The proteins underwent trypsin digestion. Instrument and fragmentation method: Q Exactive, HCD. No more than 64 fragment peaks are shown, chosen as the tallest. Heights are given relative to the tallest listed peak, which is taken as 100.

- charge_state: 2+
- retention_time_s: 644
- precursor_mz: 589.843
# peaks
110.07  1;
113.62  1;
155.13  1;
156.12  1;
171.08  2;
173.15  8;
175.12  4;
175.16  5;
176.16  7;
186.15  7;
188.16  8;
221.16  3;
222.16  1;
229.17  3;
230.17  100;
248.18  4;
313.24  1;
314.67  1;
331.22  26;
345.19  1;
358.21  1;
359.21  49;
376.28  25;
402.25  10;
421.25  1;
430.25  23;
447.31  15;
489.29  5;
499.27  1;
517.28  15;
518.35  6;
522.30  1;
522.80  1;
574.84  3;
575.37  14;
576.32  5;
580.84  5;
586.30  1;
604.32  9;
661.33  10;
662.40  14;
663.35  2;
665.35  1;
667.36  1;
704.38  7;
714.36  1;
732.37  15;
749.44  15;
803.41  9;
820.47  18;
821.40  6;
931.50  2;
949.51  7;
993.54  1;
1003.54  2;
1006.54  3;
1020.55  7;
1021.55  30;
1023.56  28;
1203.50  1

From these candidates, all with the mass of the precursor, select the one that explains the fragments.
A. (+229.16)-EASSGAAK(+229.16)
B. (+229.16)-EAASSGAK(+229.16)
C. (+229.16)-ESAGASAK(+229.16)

Which one? A, (+229.16)-EASSGAAK(+229.16). b and y ions that find a matching peak: 14 for A, 8 for B and 8 for C.

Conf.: confident
Fragment ions: cleaved tag 230.17; a1 331.22; b1 359.21; y1 376.28; a2 402.25; b2 430.25; y2 447.31; a3 489.29; b3-H2O 499.27; b3 517.28; y3 518.35; y4 575.37; a4 576.32; precursor-H2O 2+ 580.84; b4 604.32; b5 661.33; y5 662.40; a6 704.38; b6-H2O 714.36; b6 732.37; y6 749.44; b7 803.41; y7 820.47